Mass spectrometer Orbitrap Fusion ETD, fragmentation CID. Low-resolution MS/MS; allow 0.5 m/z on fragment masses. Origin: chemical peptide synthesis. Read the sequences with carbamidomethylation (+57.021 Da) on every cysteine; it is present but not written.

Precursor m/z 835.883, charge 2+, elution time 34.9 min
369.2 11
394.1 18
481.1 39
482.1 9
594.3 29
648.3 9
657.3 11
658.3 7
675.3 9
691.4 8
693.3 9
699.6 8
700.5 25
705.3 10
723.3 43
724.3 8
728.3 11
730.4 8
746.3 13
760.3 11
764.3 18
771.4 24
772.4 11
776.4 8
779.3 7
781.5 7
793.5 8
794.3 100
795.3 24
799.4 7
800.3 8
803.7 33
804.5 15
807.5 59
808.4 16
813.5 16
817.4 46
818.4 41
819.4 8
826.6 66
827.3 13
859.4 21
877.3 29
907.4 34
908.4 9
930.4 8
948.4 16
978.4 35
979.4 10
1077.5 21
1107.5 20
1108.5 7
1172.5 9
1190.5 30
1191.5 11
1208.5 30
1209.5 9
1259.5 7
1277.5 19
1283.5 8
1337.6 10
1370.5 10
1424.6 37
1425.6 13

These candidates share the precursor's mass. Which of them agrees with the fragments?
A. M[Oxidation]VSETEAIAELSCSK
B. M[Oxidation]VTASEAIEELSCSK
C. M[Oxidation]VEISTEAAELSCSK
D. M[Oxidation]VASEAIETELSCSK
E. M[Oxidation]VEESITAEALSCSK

Answer: A

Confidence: 0.99
Labelled peaks: y3 394.1; y4 481.1; y5 594.3; y6 723.3; y7 794.3; y8 907.4; y9 978.4; y10 1107.5; y11 1208.5; y12 1337.6; y13 1424.6; b6 693.3; b7 764.3; b8 877.3; b9 948.4; b10 1077.5; b11 1190.5; b12 1277.5; y6-H2O 705.3; y7-H2O 776.4; b6-H2O 675.3; b7-H2O 746.3; b8-H2O 859.4; b9-H2O 930.4; b11-H2O 1172.5; b12-H2O 1259.5; prec-H2O 2+ 826.6; y4 13C 482.1; y6 13C 724.3; y7 13C 795.3; y8 13C 908.4; y9 13C 979.4; y10 13C 1108.5; y11 13C 1209.5; y13 13C 1425.6